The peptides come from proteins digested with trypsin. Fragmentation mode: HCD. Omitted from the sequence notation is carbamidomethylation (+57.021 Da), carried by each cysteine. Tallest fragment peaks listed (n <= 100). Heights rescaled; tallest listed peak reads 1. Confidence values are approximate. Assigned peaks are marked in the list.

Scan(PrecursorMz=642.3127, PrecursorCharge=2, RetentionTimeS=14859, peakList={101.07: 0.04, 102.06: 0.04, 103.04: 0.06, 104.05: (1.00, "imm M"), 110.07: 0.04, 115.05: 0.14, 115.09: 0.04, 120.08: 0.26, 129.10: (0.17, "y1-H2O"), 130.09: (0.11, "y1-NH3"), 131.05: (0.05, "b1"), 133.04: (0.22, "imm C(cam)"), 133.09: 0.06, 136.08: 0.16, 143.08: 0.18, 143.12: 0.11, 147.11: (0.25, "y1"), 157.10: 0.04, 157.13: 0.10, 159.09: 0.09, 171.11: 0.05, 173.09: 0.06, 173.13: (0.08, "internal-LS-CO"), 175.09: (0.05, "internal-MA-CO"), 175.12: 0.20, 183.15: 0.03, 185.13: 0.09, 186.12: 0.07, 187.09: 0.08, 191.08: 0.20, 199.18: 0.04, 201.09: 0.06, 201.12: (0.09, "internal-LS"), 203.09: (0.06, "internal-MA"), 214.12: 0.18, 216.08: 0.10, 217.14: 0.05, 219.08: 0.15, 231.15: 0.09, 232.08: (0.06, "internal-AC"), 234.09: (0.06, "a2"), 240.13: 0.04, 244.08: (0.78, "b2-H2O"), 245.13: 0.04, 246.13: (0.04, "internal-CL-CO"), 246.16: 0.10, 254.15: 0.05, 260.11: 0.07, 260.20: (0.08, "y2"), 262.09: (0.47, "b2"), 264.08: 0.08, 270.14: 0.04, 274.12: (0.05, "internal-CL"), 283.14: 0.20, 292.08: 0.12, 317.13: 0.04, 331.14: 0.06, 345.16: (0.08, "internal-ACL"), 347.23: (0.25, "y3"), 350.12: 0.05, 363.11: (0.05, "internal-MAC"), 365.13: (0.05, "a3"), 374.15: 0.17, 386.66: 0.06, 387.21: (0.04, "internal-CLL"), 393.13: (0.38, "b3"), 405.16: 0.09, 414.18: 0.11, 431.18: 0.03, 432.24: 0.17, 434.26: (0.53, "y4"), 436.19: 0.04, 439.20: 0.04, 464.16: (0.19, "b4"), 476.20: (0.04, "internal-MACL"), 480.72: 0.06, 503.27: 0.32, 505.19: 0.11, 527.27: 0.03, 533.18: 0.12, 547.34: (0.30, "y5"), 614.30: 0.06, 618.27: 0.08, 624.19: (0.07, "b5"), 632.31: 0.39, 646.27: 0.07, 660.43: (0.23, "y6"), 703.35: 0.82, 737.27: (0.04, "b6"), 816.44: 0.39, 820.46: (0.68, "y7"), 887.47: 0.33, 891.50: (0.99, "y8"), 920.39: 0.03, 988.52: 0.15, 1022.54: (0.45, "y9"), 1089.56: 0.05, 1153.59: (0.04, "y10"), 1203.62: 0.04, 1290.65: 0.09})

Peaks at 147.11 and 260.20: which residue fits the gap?
Subtraction gives 113.09, which matches the residue mass of leucine or isoleucine (L/I) (113.08).

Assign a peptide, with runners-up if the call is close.
[+43.0058]-SMMACLLSSLK, probability 0.99

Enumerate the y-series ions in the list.
y1, y2, y3, y4, y5, y6, y7, y8, y9 and y10.

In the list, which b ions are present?
b1, b2, b3, b4, b5 and b6.

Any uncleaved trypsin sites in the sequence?
No missed cleavages.

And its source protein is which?
Protein O-GlcNAcase (OGA, O60502), residues 859 to 869.